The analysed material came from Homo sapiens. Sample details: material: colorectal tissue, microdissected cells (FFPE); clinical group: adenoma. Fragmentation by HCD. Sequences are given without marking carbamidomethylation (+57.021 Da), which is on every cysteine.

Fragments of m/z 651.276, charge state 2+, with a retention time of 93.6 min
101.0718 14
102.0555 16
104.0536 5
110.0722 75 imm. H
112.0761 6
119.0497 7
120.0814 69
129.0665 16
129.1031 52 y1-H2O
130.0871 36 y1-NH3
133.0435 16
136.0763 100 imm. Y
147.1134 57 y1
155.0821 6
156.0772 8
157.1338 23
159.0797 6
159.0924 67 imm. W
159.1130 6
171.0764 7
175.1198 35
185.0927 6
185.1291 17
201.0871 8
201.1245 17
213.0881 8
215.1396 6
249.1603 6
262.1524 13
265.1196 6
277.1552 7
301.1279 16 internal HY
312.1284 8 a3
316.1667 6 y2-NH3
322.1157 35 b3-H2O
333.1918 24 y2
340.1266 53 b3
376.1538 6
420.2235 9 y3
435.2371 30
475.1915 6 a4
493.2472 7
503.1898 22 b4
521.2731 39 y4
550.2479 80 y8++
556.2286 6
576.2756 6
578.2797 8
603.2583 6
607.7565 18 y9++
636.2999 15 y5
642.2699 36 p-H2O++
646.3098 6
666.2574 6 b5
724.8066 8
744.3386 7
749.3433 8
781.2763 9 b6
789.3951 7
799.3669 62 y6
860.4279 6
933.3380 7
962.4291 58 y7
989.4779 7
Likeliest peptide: SDHYYDTSWK - 0.99
Backbone bonds with an ion: 9 of 9
Measured neutral mass: 1300.537 Da
Order not shown by the fragments: none